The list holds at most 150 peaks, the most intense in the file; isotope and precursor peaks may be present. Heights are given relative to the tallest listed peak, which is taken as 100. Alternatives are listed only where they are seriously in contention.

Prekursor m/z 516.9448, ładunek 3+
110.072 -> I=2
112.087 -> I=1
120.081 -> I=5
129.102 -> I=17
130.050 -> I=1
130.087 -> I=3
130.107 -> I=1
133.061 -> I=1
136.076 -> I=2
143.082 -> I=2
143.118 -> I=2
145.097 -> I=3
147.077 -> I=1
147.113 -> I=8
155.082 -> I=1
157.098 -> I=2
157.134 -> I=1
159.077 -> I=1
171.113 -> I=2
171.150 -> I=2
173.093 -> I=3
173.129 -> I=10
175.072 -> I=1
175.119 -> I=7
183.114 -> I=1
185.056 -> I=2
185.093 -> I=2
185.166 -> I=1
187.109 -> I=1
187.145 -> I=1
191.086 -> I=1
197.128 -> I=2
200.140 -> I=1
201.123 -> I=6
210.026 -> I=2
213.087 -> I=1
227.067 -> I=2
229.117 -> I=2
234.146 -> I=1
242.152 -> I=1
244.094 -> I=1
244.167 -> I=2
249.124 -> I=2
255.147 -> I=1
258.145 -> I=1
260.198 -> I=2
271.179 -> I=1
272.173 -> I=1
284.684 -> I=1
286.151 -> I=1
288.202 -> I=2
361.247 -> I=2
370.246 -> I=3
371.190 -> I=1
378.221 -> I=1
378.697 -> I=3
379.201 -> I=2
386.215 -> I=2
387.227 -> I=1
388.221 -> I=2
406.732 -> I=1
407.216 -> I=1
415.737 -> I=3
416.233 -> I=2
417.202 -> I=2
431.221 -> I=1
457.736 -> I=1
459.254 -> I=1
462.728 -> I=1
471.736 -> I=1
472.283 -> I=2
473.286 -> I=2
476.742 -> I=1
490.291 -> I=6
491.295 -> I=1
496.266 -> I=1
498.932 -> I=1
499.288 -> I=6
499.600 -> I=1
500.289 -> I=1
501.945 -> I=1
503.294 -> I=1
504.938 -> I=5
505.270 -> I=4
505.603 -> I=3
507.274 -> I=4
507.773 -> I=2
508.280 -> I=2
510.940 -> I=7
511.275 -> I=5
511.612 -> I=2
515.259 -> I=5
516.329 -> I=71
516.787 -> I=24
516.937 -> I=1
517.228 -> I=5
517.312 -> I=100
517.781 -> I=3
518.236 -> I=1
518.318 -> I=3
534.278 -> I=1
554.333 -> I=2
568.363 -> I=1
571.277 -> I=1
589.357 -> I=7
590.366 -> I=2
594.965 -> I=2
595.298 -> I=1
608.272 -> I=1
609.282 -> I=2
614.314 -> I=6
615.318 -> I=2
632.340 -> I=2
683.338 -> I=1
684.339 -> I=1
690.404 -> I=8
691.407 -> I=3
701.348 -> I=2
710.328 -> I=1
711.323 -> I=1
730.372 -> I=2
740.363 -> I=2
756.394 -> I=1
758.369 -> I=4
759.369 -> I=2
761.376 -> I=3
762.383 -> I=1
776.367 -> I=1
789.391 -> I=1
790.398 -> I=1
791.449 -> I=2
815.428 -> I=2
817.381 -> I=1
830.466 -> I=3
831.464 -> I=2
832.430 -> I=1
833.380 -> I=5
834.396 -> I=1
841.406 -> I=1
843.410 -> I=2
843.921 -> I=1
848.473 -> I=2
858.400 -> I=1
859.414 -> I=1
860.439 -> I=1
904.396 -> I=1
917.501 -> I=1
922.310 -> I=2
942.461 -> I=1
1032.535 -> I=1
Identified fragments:
y1-H2O+	129.10
y1-NH3+	130.09
y1-H2O+ isotope	130.11
y1+	147.11
b2-NH3+	183.11
b2+	200.14
AAV internal	242.15
y2+	260.20
b3+	271.18
y3+	361.25
b4+	370.25
y7-H2O++	387.23
y8-H2O++	415.74
y9-H2O++	459.25
b10-H2O++	471.74
y4-H2O+	472.28
y4+	490.29
y4+ isotope	491.30
b5+	499.29
b5+ isotope	500.29
parent-H2O+++	510.94
parent-H2O+++ isotope	511.28
parent-H2O+++ 2nd isotope	511.61
y5+	589.36
y5+ isotope	590.37
b6+	614.31
b6+ isotope	615.32
b7-H2O+	683.34
y6+	690.40
y6+ isotope	691.41
b7+	701.35
a8+	730.37
b8-H2O+	740.36
b8+	758.37
b8+ isotope	759.37
y7+	791.45
y8-H2O+	830.47
y8-H2O+ isotope	831.46
b9-H2O+	841.41
y8+	848.47
b9+	859.41
y9-H2O+	917.50
b10-H2O+	942.46
Leading candidate: KAAVEDSGTTVETIK
Conf.: firm
Not ruled out: nothing close
Chemical formula: C65H113N17O26
Calculated monoisotopic mass: 1547.8043 Da
Precursor error: +5.4 ppm
Cleavages seen: 13 of 14
Species: Homo sapiens
Order not fixed by the main ion series: K1-A2

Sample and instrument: The sample derives from Homo sapiens. Recorded for this sample: material: glioblastoma cell line cells. The fragmentation method was HCD.